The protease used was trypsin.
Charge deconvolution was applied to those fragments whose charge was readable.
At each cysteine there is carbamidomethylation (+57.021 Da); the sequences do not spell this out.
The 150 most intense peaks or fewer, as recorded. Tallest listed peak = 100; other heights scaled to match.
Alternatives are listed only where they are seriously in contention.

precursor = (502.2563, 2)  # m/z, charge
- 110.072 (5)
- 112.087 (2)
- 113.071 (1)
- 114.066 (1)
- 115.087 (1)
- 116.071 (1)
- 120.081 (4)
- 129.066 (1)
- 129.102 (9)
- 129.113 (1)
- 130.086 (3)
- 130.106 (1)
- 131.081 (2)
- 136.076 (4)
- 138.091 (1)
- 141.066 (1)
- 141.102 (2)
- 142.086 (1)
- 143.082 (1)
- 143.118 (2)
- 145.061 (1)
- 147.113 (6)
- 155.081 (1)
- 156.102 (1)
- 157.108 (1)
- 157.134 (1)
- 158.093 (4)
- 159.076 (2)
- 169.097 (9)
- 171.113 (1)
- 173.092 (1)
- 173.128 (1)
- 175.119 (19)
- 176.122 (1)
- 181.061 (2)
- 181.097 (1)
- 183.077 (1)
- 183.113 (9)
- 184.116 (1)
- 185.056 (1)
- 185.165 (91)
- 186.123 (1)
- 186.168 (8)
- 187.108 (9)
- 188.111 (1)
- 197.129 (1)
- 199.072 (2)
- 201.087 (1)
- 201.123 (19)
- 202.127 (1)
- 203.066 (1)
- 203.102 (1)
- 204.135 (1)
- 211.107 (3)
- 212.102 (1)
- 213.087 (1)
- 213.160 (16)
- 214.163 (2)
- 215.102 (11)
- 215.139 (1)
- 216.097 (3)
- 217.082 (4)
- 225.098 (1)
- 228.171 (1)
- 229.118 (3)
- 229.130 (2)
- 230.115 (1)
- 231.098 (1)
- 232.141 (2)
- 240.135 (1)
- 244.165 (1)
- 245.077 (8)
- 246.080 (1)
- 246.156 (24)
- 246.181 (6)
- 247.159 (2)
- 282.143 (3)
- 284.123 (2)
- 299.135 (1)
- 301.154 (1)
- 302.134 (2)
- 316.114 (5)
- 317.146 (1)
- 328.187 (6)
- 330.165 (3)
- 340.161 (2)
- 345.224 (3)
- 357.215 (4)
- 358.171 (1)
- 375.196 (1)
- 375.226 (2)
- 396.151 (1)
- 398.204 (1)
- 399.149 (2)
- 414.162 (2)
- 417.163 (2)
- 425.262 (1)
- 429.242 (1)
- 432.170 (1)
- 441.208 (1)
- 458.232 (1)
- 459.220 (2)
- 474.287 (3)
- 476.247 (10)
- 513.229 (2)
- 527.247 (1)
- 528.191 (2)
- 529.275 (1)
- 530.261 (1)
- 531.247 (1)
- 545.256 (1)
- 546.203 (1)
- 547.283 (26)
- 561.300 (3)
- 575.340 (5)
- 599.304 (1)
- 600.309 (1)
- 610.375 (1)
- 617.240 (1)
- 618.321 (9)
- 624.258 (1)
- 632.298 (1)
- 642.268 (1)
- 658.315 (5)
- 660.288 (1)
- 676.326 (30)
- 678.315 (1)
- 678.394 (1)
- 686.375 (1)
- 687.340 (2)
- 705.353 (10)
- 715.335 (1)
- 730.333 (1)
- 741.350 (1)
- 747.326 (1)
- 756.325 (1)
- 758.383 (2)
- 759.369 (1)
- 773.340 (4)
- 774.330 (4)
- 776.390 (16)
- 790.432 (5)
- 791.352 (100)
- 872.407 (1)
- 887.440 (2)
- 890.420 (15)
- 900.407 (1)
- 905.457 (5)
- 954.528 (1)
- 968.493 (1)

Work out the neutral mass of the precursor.
Taking the proton mass 1.00728 off the m/z and then multiplying by 2 gives 1002.498 Da.

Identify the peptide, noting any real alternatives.
LVDEATEAR (prob. 0.99)

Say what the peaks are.
112.087 (immonium R-NH3) | 129.113 (immonium R) | 155.081 (int. AT-H2O) | 157.108 (y1-H2O) | 158.093 (y1-NH3) | 173.092 (int. AT) | 175.119 (y1) | 176.122 (y1 isotope) | 183.077 (int. EA-H2O) | 185.165 (a2) | 186.168 (a2 isotope) | 187.108 (int. VD-CO) | 188.111 (int. VD-CO isotope) | 201.087 (int. EA) | 203.102 (int. TE-CO) | 213.087 (int. TE-H2O) | 213.160 (b2) | 214.163 (b2 isotope) | 215.102 (int. VD) | 217.082 (int. DE-CO) | 229.130 (y2-NH3) | 230.115 (y4-NH3++) | 231.098 (int. TE) | 245.077 (int. DE) | 246.080 (int. DE isotope) | 246.156 (y2) | 247.159 (y2 isotope) | 284.123 (int. EAT-H2O) | 302.134 (int. EAT) | 316.114 (int. DEA) | 328.187 (b3) | 358.171 (y3-NH3) | 375.196 (y3) | 417.163 (int. DEAT) | 458.232 (y4-H2O) | 459.220 (y4-NH3) | 476.247 (y4) | 529.275 (y5-H2O) | 530.261 (y5-NH3) | 547.283 (y5) | 658.315 (y6-H2O) | 676.326 (y6) | 773.340 (y7-H2O) | 774.330 (y7-NH3) | 791.352 (y7) | 872.407 (y8-H2O) | 890.420 (y8)

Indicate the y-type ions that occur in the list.
y1, y2, y3, y4, y5, y6, y7 and y8.

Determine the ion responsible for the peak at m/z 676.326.
The peak at m/z 676.326 belongs to y6, i.e. the last 6 residues (EATEAR), charge 1+.